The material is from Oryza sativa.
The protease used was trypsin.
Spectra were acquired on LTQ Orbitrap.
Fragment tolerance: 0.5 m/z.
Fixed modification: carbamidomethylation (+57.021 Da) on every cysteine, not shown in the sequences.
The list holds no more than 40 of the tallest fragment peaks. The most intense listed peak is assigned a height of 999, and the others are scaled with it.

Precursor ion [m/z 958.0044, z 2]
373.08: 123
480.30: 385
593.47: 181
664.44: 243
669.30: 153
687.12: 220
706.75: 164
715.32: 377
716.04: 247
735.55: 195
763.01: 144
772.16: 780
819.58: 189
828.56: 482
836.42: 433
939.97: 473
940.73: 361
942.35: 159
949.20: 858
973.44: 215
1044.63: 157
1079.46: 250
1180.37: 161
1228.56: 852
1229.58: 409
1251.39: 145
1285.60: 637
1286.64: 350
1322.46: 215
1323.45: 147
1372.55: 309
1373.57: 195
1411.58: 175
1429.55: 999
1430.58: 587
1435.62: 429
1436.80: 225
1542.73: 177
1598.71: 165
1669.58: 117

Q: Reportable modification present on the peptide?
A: No, there is none to report.

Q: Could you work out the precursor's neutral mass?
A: 1913.994 Da = 2 × (m/z − 1.00728).

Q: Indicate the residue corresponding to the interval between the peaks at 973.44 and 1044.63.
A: A residue mass of 71.04, that of alanine (A), matches the observed gap of 71.19.

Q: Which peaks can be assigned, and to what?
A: y(4)+ at 480.30, y(5)+ +I at 593.47, y(6)+ +A at 664.44, y(7)+ +A at 735.55, y(8)+ +T at 836.42, y(9)+ +H at 973.44, y(10)+ +A at 1044.63, y(12)+ +PS at 1228.56, y(13)+ +G at 1285.60, y(14)+ +S at 1372.55, y(15)+ +G at 1429.55, y(15)++ at 715.32, y(16)+ +I at 1542.73, y(16)++ at 772.16, y(17)++ +I at 828.56, b(3)+ +VCI at 373.08, b(10)+ at 942.35, b(11)+ +H at 1079.46, b(12)+ +T at 1180.37, b(13)+ +A at 1251.39, b(14)+ +A at 1322.46, b(15)+ +I at 1435.62, b(16)+ +Y at 1598.71, b(17)+ +A at 1669.58, y(15)-H2O+ at 1411.58, y(16)-H2O++ at 763.01, b(7)-H2O+ at 669.30, b(7)+ or y(14)++ at 687.12, prec-H2O++ at 949.20, y(12)+ isotope at 1229.58, y(13)+ isotope at 1286.64, b(14)+ isotope at 1323.45, y(14)+ isotope at 1373.57, y(15)+ isotope at 1430.58, b(15)+ isotope at 1436.80

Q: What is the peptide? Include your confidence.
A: VCIIGSGPSAHTAAIYAAR
Reliability: 0.99

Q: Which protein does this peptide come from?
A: Thioredoxin reductase NTRB (NTRB, Q6ZFU6), residues 13 to 31.

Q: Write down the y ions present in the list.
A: y4, y5, y6, y7, y8, y9, y10, y12, y13, y14, y15, y16 and y17.